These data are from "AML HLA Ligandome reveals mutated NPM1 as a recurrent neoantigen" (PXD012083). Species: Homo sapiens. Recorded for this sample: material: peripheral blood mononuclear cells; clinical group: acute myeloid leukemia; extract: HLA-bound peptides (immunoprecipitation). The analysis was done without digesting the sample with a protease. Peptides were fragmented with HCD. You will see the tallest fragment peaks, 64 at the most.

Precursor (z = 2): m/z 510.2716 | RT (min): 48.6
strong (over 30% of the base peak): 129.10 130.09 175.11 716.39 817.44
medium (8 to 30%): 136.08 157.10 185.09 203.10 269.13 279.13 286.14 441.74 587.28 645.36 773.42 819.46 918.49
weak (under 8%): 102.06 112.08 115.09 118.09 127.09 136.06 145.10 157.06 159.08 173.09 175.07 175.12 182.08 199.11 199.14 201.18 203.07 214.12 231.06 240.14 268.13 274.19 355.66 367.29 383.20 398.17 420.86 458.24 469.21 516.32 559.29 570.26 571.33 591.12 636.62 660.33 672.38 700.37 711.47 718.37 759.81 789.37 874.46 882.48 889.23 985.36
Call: TTTAEREIV
Certainty: 99%
Elemental formula: C42H74N12O17; Mass error: -0.8 ppm; Cleavages seen: 8 of 8; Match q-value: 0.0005; Residues the ladder does not order: none
Assigned peaks:
118.09  y(1)
516.32  y(4)
645.36  y(5)
716.39  y(6)
817.44  y(7)
918.49  y(8)
203.10  b(2)
660.33  b(6)
789.37  b(7)
185.09  b(2)-18
286.14  b(3)-18
175.11  a(2)
145.10  int TA-28
173.09  int TA
102.06  Imm-E